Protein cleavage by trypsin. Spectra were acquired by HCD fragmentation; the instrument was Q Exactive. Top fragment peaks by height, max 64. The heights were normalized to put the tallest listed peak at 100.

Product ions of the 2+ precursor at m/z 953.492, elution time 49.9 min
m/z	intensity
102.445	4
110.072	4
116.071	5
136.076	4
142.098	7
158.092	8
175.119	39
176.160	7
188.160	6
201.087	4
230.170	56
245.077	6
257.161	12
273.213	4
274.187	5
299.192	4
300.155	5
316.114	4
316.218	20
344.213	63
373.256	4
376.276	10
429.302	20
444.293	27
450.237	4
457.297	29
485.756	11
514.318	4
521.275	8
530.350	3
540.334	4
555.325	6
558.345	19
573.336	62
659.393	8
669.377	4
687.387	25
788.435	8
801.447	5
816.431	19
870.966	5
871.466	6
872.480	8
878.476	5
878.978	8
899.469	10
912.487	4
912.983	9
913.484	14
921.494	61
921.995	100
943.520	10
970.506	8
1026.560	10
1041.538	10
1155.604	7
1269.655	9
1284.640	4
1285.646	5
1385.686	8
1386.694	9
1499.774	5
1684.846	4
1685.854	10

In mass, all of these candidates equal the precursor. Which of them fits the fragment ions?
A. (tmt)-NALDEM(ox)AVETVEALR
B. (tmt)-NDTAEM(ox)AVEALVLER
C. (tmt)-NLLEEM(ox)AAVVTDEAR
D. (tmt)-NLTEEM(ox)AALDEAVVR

Selected: D, (tmt)-NLTEEM(ox)AALDEAVVR.

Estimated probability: 99%
Fragment ions: {"y1-NH3": 158.092, "y1": 175.119, "internal EA": 201.087, "cleaved tag": 230.170, "internal DE": 245.077, "y2-NH3": 257.161, "y2": 274.187, "internal ALD": 300.155, "internal DEA": 316.114, "a1": 316.218, "b1": 344.213, "y3": 373.256, "a2": 429.302, "y4": 444.293, "b2": 457.297, "a3": 530.350, "b3-H2O": 540.334, "y5-H2O": 555.325, "b3": 558.345, "y5": 573.336, "a4": 659.393, "b4-H2O": 669.377, "b4": 687.387, "a5": 788.435, "y7": 801.447, "b5": 816.431, "y8": 872.480, "b6-CH4SO": 899.469, "prec-CH4SO^2": 921.494, "prec-CH4SO^2 M+1": 921.995, "y9": 943.520, "b7-CH4SO": 970.506, "y10-CH4SO": 1026.560, "b8-CH4SO": 1041.538, "y11-CH4SO": 1155.604, "b10-CH4SO": 1269.655, "y12-CH4SO": 1284.640, "y12-CH4SO M+1": 1285.646, "y13-CH4SO": 1385.686, "y13-CH4SO M+1": 1386.694}